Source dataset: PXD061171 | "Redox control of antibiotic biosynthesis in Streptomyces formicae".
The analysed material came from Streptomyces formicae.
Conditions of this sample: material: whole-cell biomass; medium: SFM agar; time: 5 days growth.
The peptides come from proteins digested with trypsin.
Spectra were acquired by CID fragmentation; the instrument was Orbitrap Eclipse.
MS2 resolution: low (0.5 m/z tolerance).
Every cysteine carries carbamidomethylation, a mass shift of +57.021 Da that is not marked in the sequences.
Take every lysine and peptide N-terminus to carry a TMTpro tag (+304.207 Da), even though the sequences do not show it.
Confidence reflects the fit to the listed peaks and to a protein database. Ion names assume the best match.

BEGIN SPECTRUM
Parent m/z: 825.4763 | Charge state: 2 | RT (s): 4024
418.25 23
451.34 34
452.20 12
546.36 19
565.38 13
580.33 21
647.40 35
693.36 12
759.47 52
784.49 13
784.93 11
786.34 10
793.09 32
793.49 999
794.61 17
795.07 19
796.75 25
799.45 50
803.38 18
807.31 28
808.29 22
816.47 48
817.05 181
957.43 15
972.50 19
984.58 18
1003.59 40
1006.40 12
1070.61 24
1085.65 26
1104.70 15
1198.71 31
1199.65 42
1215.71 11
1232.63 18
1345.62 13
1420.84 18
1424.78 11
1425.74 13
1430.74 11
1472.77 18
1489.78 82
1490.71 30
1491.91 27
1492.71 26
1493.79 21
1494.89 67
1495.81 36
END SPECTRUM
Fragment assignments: prec-H2O++ = 816.47; b7+ = 1199.65; y1+ = 451.34; y7+ = 1198.71; y6+ = 1085.65; b6+ = 1070.61; y2+ = 580.33; b2+ = 565.38
Peptide call: M[Oxidation]LTYQLEK (very strong)
Modified residues: oxidation on M1
Elemental formula: C62[13C]14H126N12[15N]4O21S
Theoretical neutral mass: 1648.9355 Da
Mass error: +1.5 ppm
Backbone bonds with an ion: 4 of 7
Species: Streptomyces formicae
Precursor neutral mass: 1648.938 Da
Residues the ladder does not order: T3-L6